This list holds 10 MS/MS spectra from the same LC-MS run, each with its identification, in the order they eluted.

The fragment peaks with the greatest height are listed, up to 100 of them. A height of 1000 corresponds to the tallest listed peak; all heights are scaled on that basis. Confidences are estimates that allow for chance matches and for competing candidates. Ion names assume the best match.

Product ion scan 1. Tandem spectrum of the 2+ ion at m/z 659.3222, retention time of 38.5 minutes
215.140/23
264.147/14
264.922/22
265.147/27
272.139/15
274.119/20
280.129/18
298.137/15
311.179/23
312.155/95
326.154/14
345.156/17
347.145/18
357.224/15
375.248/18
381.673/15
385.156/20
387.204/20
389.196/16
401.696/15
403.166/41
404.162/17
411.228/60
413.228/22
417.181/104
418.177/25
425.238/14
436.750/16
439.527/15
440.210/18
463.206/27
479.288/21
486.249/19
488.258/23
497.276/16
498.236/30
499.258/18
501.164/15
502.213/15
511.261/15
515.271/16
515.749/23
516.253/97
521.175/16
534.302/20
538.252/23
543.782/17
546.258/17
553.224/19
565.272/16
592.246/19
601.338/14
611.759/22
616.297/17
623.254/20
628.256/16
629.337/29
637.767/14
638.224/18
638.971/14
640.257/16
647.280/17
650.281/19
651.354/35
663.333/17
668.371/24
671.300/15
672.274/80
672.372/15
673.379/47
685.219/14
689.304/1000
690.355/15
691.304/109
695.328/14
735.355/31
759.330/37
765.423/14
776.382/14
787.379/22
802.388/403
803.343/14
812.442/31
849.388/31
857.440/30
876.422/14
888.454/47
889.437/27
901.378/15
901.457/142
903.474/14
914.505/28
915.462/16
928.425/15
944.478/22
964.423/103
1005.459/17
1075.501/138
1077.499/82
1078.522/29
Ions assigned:
463.206: y3
592.246: y4
689.304: y5
345.156: y5^2
802.388: y6
401.696: y6^2
901.457: y7
1075.501: y8
538.252: y8^2
417.181: b3
516.253: b4
629.337: b5
671.300: y5-H2O
672.274: y5-NH3
498.236: b4-H2O
215.140: a2
488.258: a4
601.338: a5
385.156: internal-EC(+71.04)V-H2O
387.204: internal-C(+71.04)VL
403.166: internal-EC(+71.04)V
Peptide matches:
1. IEC(+71.04)VLPENC(+71.04)R (prob. 99%)

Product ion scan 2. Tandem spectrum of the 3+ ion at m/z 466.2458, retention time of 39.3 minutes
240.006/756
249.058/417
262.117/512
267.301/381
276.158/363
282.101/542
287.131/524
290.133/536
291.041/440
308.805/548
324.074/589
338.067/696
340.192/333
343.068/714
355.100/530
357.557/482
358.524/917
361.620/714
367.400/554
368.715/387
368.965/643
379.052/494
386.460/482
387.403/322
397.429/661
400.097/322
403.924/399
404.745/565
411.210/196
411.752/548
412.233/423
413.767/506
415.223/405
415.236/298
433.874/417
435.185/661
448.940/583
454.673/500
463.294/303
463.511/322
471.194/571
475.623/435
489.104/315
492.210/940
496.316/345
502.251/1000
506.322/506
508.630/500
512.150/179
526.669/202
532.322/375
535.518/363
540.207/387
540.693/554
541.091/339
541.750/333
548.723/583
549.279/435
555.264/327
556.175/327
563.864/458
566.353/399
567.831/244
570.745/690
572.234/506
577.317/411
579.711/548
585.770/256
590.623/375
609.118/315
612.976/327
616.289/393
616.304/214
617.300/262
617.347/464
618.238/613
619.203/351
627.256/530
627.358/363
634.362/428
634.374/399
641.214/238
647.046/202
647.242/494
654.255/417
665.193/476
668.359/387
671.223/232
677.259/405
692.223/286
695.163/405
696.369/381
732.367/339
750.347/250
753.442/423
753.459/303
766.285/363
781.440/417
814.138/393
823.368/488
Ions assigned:
276.158: y2
502.251: y4
616.289: y5
585.770: y10^2
463.294: b4
634.362: b6
781.440: b7
617.347: b6-NH3
617.300: b11-NH3^2
Peptide matches:
1. ILHVNGFNPEEK (prob. 90%)

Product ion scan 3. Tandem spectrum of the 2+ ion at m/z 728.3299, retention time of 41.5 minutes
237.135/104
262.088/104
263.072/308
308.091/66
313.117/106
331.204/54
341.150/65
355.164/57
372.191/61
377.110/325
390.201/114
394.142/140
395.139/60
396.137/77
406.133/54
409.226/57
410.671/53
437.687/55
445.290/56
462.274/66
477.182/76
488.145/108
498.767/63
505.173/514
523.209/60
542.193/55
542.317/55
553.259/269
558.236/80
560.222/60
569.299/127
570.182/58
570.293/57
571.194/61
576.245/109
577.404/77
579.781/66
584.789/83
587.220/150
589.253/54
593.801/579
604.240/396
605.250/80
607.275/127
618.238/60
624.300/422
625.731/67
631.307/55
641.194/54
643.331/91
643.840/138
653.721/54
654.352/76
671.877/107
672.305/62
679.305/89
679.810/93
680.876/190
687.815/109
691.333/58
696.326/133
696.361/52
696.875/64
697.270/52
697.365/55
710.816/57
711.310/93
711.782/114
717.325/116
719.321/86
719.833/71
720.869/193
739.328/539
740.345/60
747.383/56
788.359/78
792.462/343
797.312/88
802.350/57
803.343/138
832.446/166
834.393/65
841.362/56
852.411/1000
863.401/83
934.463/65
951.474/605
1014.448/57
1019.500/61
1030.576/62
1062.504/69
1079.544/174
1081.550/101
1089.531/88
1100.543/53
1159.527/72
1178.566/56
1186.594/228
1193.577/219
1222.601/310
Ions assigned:
390.201: y3
553.259: y4
624.300: y5
739.328: y6
852.411: y7
951.474: y8
1079.544: y9
1193.577: y10
263.072: b2
377.110: b3
505.173: b4
604.240: b5
717.325: b6
372.191: y3-H2O
607.275: y5-NH3
834.393: y7-H2O
934.463: y8-NH3
1062.504: y9-NH3
313.117: b3-CH4SO
488.145: b4-NH3
587.220: b5-NH3
576.245: a5
696.326: p-CH4SO^2
719.321: p-H2O^2
262.088: internal-M(+15.99)N
Peptide matches:
1. DM(+15.99)NQVLDAYENK (prob. 99%)

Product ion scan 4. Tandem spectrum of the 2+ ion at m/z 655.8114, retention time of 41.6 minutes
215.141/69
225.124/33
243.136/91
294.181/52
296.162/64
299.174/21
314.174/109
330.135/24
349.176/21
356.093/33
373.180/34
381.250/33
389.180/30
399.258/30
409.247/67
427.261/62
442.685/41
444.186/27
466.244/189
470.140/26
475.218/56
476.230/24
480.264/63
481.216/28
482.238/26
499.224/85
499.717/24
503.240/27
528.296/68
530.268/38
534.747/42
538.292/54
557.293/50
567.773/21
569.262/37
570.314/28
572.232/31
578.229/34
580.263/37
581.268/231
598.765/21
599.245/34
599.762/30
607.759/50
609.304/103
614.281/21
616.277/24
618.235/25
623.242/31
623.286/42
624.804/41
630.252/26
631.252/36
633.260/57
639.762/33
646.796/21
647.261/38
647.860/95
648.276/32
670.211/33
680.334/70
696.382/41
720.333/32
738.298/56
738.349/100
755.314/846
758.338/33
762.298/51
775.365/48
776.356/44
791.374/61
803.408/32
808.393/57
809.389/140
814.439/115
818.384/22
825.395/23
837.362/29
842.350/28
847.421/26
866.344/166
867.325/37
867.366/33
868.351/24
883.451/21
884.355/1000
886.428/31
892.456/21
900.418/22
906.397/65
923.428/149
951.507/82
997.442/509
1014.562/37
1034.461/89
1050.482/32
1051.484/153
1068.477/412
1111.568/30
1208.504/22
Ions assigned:
466.244: y3
581.268: y4
755.314: y5
884.355: y6
442.685: y6^2
997.442: y7
499.224: y7^2
1068.477: y8
534.747: y8^2
243.136: b2
314.174: b3
427.261: b4
738.298: y5-NH3
866.344: y6-H2O
867.325: y6-NH3
1050.482: y8-H2O
225.124: b2-H2O
296.162: b3-H2O
409.247: b4-H2O
538.292: b5-H2O
215.141: a2
646.796: p-H2O^2
Peptide matches:
1. ELALEC(+71.04)DYQR (prob. 99%)
Probable second peptide in the scan: NM(+15.99)QNAEEWFK (2+, m/z 656.79): y2 294.181, y3 480.264, y4 609.304, y5 738.349, y6 809.389, y7 923.428, y8 1051.484

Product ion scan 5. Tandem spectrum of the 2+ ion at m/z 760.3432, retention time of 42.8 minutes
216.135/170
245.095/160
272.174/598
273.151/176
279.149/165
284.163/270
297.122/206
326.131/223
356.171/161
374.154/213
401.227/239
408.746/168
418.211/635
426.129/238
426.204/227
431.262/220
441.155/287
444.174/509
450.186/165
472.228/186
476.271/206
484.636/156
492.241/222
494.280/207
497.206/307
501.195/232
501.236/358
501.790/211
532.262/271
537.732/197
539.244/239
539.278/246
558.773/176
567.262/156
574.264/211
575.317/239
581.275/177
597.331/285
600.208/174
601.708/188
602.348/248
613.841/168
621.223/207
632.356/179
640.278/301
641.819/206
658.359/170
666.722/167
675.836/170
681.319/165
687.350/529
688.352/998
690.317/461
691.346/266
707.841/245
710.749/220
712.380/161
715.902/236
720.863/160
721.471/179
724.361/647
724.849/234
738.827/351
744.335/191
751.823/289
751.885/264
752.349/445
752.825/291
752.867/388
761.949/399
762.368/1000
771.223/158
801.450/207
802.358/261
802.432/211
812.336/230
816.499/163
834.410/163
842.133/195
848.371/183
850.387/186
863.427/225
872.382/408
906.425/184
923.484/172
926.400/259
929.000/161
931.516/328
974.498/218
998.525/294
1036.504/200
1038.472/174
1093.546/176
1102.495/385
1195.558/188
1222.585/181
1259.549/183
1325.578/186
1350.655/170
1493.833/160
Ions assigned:
418.211: y3
532.262: y4
690.317: y6
1325.578: y11
326.131: b3
441.155: b4
812.336: b7-H2O
450.186: b8-H2O^2
751.823: p-NH3^2
Peptide matches:
1. HGMDEFISANPC(+71.04)K (prob. 90%)
Probable second peptide in the scan: APGAEEYAQQDVLK (2+, m/z 759.88): y5 602.348, y7 801.450, y9 1093.546, b12 1259.549, y12 1350.655

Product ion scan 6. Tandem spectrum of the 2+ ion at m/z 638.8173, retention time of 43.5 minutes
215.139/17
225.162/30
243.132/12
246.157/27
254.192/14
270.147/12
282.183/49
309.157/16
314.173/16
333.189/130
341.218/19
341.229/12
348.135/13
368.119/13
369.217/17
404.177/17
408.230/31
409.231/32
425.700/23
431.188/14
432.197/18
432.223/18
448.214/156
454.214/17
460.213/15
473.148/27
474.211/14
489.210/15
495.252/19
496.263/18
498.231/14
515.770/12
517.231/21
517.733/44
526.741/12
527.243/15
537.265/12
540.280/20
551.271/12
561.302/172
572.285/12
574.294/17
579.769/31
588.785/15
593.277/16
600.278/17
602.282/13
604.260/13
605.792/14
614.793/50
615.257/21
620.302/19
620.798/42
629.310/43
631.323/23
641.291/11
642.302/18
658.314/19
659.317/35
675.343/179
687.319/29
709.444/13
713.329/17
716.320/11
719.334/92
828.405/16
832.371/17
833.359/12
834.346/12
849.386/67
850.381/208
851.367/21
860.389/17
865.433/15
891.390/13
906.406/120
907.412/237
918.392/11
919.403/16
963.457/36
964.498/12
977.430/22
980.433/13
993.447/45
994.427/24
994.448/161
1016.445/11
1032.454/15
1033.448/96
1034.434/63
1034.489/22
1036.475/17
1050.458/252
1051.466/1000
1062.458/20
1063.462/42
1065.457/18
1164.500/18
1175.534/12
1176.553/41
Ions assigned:
432.223: y3
719.334: y6
850.381: y7
963.457: y8
1034.489: y9
574.294: y10^2
243.132: b2
314.173: b3
832.371: y7-H2O
833.359: y7-NH3
540.280: b5-H2O
215.139: a2
Peptide matches:
1. ELALMGETQER (prob. 90%)

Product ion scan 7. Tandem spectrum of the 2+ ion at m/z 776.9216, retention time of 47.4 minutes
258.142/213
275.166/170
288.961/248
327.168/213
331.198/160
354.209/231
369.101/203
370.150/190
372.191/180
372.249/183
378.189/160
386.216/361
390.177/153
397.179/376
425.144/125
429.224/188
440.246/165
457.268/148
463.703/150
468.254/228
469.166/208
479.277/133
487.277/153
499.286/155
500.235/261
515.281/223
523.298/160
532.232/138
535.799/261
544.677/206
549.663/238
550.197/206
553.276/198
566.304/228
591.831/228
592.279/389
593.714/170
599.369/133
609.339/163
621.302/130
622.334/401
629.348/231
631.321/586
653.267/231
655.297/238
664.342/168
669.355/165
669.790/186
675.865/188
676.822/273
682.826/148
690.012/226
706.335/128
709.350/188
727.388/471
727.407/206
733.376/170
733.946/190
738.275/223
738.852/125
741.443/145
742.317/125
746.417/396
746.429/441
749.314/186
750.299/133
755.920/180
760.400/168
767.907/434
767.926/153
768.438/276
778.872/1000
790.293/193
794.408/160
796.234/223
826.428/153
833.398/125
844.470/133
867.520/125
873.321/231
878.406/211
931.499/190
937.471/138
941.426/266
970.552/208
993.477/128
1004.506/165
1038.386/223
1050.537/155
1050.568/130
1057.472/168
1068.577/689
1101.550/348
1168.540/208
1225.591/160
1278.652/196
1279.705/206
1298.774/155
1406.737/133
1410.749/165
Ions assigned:
275.166: y2
844.470: y7
931.499: y8
1068.577: y9
727.388: y13^2
372.191: b4
622.334: b6
709.350: b7
937.471: b9
1278.652: b12
1406.737: b13
258.142: y2-NH3
499.286: y4-H2O
727.407: y6-H2O
1050.568: y9-H2O
468.254: b5-NH3
631.321: b12-NH3^2
767.907: p-H2O^2
Peptide matches:
1. VSNALHSVEVELQK (prob. 99%)

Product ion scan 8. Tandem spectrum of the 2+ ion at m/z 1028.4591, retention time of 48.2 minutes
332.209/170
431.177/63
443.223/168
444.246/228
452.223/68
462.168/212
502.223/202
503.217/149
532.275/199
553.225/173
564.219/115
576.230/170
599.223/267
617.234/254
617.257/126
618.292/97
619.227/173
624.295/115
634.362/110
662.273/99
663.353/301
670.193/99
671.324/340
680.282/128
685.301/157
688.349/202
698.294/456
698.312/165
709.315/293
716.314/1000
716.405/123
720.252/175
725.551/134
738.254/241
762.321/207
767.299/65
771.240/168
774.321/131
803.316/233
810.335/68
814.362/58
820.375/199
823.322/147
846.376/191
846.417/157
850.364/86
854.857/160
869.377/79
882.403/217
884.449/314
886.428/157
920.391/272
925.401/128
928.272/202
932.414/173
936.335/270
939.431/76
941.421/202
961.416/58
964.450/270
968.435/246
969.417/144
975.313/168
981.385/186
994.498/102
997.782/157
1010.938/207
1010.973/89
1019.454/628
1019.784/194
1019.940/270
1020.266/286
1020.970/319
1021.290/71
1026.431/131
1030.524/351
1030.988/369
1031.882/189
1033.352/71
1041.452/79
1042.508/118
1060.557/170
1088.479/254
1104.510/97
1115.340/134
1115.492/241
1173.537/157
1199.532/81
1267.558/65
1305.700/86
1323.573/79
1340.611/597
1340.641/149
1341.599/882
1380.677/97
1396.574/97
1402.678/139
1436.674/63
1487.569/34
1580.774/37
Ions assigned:
709.315: y6
968.435: y9
1115.492: y10
1340.611: y12
502.223: b4
617.234: b5
716.314: b6
941.421: b8
1088.479: b9
850.364: y8-NH3
1323.573: y12-NH3
599.223: b5-H2O
698.294: b6-H2O
1019.454: p-H2O^2
1019.940: p-NH3^2
Peptide matches:
1. EKEDDVPQFTSAGENFDK (prob. 90%)

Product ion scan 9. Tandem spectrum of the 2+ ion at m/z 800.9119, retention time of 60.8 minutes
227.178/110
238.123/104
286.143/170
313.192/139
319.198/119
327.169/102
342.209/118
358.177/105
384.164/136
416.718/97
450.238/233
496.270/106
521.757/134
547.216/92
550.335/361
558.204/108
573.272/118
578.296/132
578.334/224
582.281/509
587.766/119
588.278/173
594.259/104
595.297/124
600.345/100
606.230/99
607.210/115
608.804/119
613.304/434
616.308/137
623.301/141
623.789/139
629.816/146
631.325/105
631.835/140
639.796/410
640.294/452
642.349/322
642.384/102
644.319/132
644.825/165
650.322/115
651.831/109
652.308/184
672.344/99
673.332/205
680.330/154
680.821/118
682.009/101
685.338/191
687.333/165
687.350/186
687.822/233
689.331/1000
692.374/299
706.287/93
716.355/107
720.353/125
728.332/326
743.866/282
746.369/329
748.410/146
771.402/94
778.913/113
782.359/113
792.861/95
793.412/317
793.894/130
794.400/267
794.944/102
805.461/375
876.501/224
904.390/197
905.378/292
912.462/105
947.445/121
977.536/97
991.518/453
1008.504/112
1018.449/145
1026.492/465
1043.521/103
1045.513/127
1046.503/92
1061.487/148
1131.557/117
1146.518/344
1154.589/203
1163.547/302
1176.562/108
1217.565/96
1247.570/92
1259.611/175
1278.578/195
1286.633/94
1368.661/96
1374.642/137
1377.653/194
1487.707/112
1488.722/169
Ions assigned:
746.369: y6
1146.518: y9
1259.611: y10
1374.642: y11
687.822: y11^2
1487.707: y12
227.178: b2
342.209: b3
1488.722: y12+i
Peptide matches:
1. LIDIERDNEDQLK (prob. 90%)

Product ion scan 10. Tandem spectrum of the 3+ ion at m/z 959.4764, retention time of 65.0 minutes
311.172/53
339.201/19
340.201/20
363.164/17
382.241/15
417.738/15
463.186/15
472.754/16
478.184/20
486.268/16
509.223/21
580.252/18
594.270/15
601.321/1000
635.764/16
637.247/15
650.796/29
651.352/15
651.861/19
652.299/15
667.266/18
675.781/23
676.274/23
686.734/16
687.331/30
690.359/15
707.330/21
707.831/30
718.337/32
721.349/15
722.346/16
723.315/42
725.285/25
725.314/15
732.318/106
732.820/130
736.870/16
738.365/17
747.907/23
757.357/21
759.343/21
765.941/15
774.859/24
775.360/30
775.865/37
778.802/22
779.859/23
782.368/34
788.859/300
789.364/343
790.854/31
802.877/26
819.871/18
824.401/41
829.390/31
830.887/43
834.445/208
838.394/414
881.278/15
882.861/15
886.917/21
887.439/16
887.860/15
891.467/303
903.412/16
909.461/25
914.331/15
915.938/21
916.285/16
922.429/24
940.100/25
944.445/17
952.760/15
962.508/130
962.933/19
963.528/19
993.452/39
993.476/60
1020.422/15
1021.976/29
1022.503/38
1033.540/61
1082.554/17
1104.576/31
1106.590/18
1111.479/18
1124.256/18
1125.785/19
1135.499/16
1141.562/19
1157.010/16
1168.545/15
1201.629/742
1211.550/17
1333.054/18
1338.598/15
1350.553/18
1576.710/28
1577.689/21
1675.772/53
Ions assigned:
834.445: y7
891.467: y8
962.508: y9
1033.540: y10
1104.576: y11
1201.629: y12
601.321: y12^2
1350.553: b12
675.781: b12^2
732.318: b13^2
1576.710: b14
788.859: b14^2
1675.772: b15
838.394: b15^2
886.917: b16^2
922.429: b17^2
993.476: b19^2
1021.976: b20^2
486.268: y4-NH3
472.754: y9-H2O^2
667.266: b12-NH3^2
723.315: b13-H2O^2
779.859: b14-H2O^2
829.390: b15-H2O^2
311.172: internal-PAAA
339.201: internal-VPAA
732.820: b13^2+i
789.364: b14^2+i
Peptide matches:
1. YAASDSEPERDELLVPAAAGPYATVQR (prob. 90%)

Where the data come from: Taxon: Homo sapiens. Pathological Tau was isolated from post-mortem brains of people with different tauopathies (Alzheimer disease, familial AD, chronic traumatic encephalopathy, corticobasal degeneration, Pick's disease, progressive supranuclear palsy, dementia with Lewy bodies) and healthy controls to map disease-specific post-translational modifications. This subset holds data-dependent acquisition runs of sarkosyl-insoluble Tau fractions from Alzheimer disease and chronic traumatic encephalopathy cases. Recorded for this sample: material: cerebral cortex; clinical group: chronic traumatic encephalopathy; extract: sarkosyl-insoluble fraction. The protease here was trypsin. What were the spectra measured on? timsTOF Pro.